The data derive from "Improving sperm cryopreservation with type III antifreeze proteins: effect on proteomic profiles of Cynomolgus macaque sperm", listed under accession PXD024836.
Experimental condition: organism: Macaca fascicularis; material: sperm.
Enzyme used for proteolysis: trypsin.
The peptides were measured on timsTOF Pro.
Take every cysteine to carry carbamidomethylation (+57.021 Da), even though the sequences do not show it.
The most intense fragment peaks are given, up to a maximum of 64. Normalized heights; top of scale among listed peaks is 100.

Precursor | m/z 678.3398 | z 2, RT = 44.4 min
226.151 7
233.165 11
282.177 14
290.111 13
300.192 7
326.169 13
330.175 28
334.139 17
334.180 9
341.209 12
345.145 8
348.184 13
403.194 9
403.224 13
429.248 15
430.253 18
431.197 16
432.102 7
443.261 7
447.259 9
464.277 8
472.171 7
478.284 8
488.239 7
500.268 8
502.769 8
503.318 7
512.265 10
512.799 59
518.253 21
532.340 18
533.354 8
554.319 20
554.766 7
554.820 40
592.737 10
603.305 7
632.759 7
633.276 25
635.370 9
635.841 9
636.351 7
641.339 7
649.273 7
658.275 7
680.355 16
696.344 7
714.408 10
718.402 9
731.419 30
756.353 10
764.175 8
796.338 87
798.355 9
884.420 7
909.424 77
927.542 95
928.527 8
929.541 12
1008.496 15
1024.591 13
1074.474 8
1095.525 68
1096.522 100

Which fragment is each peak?
y3 +EVR at 403.22 | y4 +D at 518.25 | y5 +D at 633.28 | y6 +Y at 796.34 | y7 +I at 909.42 | y8 +V at 1008.50 | y9 +S at 1095.53 | b3 +FIS at 348.18 | b4 +V at 447.26 | b3-H2O at 330.18 | b4-H2O at 429.25 | a2 at 233.17 | int. ISV-H2O at 282.18 | int. ISV at 300.19

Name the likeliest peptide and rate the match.
FISVIYDDEVR
Confidence in the match: 0.99
Runners-up: none found

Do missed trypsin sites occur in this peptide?
There are none.

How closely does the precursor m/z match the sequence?
The error is -8.7 ppm relative to the theoretical m/z of 678.3457.

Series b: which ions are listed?
b3 and b4.

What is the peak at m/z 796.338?
It is y6 at m/z 796.338: the last 6 residues (YDDEVR), charge 1+.